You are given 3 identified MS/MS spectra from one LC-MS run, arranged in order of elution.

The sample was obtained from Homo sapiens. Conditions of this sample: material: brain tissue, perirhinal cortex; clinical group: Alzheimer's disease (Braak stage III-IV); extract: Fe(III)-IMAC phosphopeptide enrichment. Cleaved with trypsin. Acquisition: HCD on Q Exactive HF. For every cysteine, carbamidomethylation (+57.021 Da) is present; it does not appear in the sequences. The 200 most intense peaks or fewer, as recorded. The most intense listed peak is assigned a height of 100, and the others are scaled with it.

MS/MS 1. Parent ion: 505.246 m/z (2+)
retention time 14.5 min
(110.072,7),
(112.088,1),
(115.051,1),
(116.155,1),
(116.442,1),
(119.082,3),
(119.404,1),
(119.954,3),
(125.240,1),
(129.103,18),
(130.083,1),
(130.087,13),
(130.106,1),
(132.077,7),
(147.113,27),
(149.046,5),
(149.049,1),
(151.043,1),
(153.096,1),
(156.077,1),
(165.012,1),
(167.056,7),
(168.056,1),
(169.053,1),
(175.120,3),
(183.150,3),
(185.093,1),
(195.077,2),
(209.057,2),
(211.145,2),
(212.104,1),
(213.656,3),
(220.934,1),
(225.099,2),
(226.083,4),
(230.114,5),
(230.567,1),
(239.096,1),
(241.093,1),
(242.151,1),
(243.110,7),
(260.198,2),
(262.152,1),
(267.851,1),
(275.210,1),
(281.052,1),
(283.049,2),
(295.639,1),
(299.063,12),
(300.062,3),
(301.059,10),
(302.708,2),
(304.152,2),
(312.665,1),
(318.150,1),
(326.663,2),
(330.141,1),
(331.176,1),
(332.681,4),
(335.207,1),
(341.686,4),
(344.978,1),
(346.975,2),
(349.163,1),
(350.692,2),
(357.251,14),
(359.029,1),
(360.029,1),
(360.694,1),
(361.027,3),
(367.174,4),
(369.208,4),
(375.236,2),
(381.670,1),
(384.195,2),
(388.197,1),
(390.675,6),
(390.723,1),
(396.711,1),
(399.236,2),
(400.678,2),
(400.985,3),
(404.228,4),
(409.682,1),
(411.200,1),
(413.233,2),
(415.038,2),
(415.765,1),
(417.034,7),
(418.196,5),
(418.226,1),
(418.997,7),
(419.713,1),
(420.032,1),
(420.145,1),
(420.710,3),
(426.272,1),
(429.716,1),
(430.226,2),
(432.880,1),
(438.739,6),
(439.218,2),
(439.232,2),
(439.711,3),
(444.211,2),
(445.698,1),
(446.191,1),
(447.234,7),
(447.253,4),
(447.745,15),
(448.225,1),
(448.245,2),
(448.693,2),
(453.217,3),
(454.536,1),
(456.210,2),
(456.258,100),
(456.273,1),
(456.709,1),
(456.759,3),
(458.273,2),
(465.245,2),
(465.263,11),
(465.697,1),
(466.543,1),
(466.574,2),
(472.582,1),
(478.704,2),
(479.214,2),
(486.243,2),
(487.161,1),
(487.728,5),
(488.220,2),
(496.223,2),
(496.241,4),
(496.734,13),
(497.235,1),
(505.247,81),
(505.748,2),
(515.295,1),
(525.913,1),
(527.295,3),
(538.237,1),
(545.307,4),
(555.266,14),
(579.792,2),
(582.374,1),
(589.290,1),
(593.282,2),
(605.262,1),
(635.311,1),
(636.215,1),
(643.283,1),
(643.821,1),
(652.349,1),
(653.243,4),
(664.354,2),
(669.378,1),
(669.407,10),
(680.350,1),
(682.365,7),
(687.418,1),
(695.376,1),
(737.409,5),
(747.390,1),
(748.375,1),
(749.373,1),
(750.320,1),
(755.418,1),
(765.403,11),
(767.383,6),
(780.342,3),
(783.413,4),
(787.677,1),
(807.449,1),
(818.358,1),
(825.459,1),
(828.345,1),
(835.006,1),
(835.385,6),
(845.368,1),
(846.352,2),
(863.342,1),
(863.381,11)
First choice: NQSRS[Phospho]PIK
Match confidence: 99%
Modifications: phosphorylation on S5
Molecular formula: C38H69N14O16P
Annotation:
mz,ion
112.09,Imm-R-NH3
129.10,y1-H2O
130.09,y1-NH3
130.11,y1-H2O+i
147.11,y1
183.15,int PI-CO
211.15,int PI
225.10,b2-H2O
226.08,b2-NH3
243.11,b2
260.20,y2
326.66,b6-H3PO4(2+)
330.14,b3
335.21,y6-H3PO4(2+)
357.25,y3
384.20,y6(2+)
399.24,y7-H3PO4(2+)
426.27,y4-H3PO4
439.22,y7-H2O(2+)
439.71,y7-NH3(2+)
448.23,y7(2+)
456.26,parent-H3PO4(2+)
456.76,parent-H3PO4(2+)+i
486.24,b4
496.24,parent-H2O(2+)
496.73,parent-NH3(2+)
497.24,parent-NH3(2+)+i
505.25,parent(2+)
505.75,parent(2+)+i
555.27,b5-H3PO4
582.37,y5-H3PO4
636.22,b5-NH3
653.24,b5
669.41,y6-H3PO4
680.35,y5
765.40,b7-H3PO4
767.38,y6
835.39,a7
845.37,b7-H2O
846.35,b7-NH3
863.38,b7

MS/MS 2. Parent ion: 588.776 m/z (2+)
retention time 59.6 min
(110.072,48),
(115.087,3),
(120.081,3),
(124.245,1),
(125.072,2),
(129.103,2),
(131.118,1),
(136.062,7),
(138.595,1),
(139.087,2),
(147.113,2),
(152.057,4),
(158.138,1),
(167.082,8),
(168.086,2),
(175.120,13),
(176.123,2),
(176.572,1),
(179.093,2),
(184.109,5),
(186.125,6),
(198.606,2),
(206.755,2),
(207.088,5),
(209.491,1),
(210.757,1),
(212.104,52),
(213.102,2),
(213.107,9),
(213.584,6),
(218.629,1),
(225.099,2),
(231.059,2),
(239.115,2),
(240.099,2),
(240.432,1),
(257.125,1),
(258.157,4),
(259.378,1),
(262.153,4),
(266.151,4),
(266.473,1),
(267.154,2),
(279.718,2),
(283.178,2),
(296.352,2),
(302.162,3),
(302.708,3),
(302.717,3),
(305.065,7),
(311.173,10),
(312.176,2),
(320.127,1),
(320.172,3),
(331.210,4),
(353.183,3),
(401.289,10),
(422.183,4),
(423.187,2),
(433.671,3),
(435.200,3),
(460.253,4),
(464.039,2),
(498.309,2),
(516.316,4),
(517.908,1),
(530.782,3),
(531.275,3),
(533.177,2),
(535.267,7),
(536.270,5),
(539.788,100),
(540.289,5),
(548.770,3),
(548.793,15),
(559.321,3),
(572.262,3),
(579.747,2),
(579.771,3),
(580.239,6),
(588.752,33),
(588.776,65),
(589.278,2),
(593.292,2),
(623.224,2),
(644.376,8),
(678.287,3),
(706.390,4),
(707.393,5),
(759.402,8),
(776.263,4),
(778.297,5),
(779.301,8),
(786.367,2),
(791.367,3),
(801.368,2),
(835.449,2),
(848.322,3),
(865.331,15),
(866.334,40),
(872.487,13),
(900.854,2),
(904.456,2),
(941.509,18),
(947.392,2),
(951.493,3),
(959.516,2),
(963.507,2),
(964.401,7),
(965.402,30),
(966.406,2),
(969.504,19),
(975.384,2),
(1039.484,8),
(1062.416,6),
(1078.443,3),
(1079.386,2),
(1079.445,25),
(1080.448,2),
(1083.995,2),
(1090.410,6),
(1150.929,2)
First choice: HS[Phospho]LDQDLLR
Match confidence: 99%
Modifications: phosphorylation on S2
Molecular formula: C46H78N15O19P
Annotation:
mz,ion
110.07,Imm-H
175.12,y1
176.12,y1+i
207.09,b2-H3PO4
305.07,b2
320.17,b3-H3PO4
401.29,y3
435.20,b4-H3PO4
498.31,y4-H2O
516.32,y4
533.18,b4
539.79,parent-H3PO4(2+)
540.29,parent-H3PO4(2+)+i
579.77,parent-H2O(2+)
588.78,parent(2+)
589.28,parent(2+)+i
644.38,y5
678.29,b6-H3PO4
759.40,y6
776.26,b6
791.37,b7-H3PO4
872.49,y7
904.46,b8-H3PO4
941.51,y8-H3PO4
1039.48,y8

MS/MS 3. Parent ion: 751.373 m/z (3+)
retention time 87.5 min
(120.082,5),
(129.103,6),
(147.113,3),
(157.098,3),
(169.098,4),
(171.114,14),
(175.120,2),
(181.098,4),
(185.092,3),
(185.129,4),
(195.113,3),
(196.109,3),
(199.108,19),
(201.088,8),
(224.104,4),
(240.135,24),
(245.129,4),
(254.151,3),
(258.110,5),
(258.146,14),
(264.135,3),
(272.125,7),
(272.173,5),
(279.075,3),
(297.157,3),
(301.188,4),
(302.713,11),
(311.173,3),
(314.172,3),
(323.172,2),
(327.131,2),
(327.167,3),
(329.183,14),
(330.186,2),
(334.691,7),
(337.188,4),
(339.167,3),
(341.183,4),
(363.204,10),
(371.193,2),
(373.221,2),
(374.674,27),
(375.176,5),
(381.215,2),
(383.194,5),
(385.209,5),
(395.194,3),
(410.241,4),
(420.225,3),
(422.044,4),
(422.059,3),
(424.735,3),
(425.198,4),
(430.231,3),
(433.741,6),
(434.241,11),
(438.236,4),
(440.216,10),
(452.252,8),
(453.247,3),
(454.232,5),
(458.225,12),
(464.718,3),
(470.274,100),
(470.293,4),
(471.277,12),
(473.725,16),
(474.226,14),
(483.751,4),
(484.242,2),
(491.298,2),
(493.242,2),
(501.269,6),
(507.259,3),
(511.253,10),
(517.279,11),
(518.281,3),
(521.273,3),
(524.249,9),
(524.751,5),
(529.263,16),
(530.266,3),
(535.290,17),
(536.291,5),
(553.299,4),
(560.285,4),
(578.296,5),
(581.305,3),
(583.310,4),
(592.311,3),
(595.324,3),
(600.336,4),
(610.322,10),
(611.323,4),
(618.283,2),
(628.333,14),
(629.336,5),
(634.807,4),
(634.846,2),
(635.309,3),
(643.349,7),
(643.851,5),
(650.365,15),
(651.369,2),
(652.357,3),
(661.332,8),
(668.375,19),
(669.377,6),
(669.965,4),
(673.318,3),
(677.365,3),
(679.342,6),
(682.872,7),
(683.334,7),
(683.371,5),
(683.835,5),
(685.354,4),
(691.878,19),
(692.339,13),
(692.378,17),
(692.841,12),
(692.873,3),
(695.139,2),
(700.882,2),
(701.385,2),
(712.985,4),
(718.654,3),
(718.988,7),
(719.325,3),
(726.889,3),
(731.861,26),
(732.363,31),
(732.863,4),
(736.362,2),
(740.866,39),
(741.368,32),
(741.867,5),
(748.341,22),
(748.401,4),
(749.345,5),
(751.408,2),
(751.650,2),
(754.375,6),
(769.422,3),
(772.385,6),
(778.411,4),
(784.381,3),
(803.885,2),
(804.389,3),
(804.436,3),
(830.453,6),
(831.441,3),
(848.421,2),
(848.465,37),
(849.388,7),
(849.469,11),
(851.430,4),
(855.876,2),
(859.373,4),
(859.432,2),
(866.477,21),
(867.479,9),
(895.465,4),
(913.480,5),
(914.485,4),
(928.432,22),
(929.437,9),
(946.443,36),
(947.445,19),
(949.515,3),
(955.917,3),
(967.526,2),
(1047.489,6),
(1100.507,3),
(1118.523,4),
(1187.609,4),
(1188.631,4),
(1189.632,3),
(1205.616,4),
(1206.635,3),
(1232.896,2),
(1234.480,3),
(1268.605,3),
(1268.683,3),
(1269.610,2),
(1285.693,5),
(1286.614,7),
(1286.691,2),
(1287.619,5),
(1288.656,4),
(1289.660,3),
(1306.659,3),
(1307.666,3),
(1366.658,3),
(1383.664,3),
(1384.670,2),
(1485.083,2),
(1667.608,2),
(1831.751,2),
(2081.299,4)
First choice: GSLAEAVGSPPPAATPTPT[Phospho]PPTR
Match confidence: 85%
Other possibilities: GSLAEAVGSPPPAATPT[Phospho]PTPPTR, probability 15%
The fragments leave the site open.
Modifications: phosphorylation on T19
Molecular formula: C95H155N26O35P
Annotation under the best match:
mz,ion
129.10,int VG-CO
157.10,int VG
169.10,int PA
171.11,int AV
175.12,y1
181.10,int TP-H2O
185.09,int SP
185.13,int LA
195.11,int PP
199.11,int TP
201.09,int AE
240.14,b3-H2O
258.15,b3
272.13,int AEA
279.08,int PT[Phospho]
301.19,a4
311.17,b4-H2O
314.17,int LAE
329.18,b4
330.19,b4+i
337.19,int PPAA
339.17,int GSPP
341.18,int VGSP
363.20,int PPPA
371.19,int AEAV
373.22,y3
374.67,y6(2+)
375.18,y6(2+)+i
385.21,int LAEA
424.74,y8-H3PO4(2+)
425.20,y7(2+)
430.23,a5
434.24,int PPPAA
438.24,int PPAAT
440.22,b5-H2O
453.25,y4-NH3
458.23,b5
464.72,y8-H2O(2+)
470.27,y4
471.28,y4+i
473.73,y8(2+)
474.23,y8(2+)+i
501.27,a6
511.25,b6-H2O
524.25,y9(2+)
524.75,y9(2+)+i
529.26,b6
530.27,b6+i
535.29,int PPPAAT
536.29,int PPPAAT+i
600.34,a7
610.32,b7-H2O
611.32,b7-H2O+i
628.33,b7
629.34,b7+i
634.81,y12-H2O(2+)
635.31,y12-H2O(2+)+i
643.35,y13-H3PO4(2+)
643.85,y13-H3PO4(2+)+i
650.37,y6-H3PO4
651.37,y6-H3PO4+i
683.33,y13-H2O(2+)
683.84,y13-H2O(2+)+i
685.35,b8
691.88,y14-H3PO4(2+)
692.34,y13(2+)
692.38,y14-H3PO4(2+)+i
692.84,y13(2+)+i
731.86,y14-H2O(2+)
732.36,y22(3+)
740.87,y14(2+)
741.37,y14(2+)+i
741.87,y14(2+)+2i
748.34,y6
749.35,y6+i
754.38,b9-H2O
772.39,b9
784.38,y15(2+)
803.89,y16-H2O(2+)
804.39,y16-H2O(2+)+i
848.47,y8-H3PO4
849.39,y7
849.47,y8-H3PO4+i
851.43,b10-H2O
913.48,y19-H3PO4(2+)
928.43,y8-H2O
929.44,y8-H2O+i
946.44,y8
947.45,y8+i
949.52,y9-H3PO4
1047.49,y9
1100.51,y10-H2O
1118.52,y10
1187.61,b14-H2O
1188.63,y12-H3PO4
1189.63,y12-H3PO4+i
1205.62,b14
1268.61,y12-H2O
1269.61,y12-H2O+i
1285.69,y13-H3PO4
1286.61,y12
1286.69,y13-H3PO4+i
1287.62,y12+i
1288.66,b15-H2O
1289.66,b15-H2O+i
1306.66,b15
1307.67,b15+i
1383.66,y13
1384.67,y13+i